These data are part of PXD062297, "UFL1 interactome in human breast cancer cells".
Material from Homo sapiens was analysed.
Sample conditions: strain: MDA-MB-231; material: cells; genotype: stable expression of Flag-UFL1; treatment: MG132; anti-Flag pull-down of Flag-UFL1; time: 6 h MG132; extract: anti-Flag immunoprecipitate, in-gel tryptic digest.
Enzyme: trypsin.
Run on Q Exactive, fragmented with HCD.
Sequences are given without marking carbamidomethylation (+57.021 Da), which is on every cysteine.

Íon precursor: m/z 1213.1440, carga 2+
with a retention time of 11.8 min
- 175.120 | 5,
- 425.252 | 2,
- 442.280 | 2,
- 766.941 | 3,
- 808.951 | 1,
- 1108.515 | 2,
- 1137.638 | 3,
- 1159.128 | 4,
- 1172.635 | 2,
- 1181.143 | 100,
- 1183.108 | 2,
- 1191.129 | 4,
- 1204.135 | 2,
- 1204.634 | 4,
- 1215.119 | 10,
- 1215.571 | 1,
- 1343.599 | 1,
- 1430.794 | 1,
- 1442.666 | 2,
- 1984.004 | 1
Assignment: none found
Neutral mass: 2424.273 Da